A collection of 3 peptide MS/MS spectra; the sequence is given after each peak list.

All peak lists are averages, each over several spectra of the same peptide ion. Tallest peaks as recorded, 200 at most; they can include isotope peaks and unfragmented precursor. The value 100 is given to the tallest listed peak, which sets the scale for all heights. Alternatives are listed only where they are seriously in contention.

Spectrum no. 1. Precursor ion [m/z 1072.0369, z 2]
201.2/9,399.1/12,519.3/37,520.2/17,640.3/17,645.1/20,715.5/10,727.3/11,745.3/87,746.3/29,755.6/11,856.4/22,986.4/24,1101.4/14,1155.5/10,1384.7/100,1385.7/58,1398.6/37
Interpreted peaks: 519.3: y(4), 520.2: y(4) isotope, 727.3: y(6)-18, 745.3: y(6), 746.3: y(6) isotope, 856.4: b(10), 986.4: y(8), 1101.4: y(9), 1384.7: y(12), 1385.7: y(12) isotope, 1398.6: b(15)
Possible identities:
  GGPSSSSAKPSVDIQPEWSVK (probable)

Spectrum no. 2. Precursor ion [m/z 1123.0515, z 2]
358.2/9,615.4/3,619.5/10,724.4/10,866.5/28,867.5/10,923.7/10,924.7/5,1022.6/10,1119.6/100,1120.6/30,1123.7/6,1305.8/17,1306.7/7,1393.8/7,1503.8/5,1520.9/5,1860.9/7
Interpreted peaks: 619.5: y(5), 866.5: y(7), 867.5: y(7) isotope, 923.7: b(9)-17, 924.7: b(9)-17 isotope, 1022.6: y(9), 1119.6: y(10), 1120.6: y(10) isotope, 1305.8: y(11), 1306.7: y(11) isotope, 1503.8: y(13)-17, 1520.9: y(13), 1860.9: y(16)
Possible identities:
  ILGTPNEQSWPGVSC[Carbamidomethyl]LPDFK (probable)

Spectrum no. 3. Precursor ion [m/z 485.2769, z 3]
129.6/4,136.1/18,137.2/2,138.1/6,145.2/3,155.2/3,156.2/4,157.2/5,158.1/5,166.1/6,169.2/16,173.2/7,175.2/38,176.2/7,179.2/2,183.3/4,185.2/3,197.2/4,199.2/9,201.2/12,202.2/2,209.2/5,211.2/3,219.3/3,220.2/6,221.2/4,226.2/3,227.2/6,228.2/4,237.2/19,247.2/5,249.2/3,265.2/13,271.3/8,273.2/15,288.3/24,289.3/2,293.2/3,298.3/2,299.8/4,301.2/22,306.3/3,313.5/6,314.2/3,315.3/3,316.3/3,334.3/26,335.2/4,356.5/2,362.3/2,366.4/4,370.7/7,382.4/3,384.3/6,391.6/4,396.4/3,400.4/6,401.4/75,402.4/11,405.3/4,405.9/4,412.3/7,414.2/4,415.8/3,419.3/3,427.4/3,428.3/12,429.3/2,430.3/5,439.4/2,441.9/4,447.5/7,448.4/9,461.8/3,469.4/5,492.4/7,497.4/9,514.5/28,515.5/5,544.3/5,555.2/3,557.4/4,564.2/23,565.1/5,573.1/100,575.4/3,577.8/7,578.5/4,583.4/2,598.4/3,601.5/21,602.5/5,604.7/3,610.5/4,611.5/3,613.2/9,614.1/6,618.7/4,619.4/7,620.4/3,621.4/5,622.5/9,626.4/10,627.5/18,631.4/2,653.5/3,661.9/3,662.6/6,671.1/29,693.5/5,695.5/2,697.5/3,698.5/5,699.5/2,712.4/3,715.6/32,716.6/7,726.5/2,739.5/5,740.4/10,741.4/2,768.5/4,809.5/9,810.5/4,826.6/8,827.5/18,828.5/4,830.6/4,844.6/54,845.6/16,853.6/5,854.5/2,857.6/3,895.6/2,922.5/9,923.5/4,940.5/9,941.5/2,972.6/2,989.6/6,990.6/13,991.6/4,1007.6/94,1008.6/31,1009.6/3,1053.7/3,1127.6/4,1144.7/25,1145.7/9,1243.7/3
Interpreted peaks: 136.1: immonium Y, 175.2: y(1), 183.3: a(2), 201.2: y(3)^2+, 211.2: b(2), 288.3: y(2), 301.2: y(5)^2+, 401.4: y(3), 402.4: y(3) isotope, 497.4: y(4)-17, 514.5: y(4), 515.5: y(4) isotope, 573.1: y(9)^2+, 601.5: y(5), 602.5: y(5) isotope, 610.5: b(5), 622.5: y(10)^2+, 671.1: y(11)^2+, 715.6: y(6), 716.6: y(6) isotope, 739.5: b(6), 827.5: y(7)-17, 828.5: y(7)-17 isotope, 844.6: y(7), 845.6: y(7) isotope, 853.6: b(7), 854.5: b(7) isotope, 922.5: b(8)-18, 940.5: b(8), 941.5: b(8) isotope, 990.6: y(8)-17, 991.6: y(8)-17 isotope, 1007.6: y(8), 1008.6: y(8) isotope, 1053.7: b(9), 1144.7: y(9), 1145.7: y(9) isotope, 1243.7: y(10)
Possible identities:
  IPVHYENSLLIR (confident)

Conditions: Origin (species): Zea mays. Fragmented using HCD. Fragment masses are of low resolution, good to about 0.5 m/z.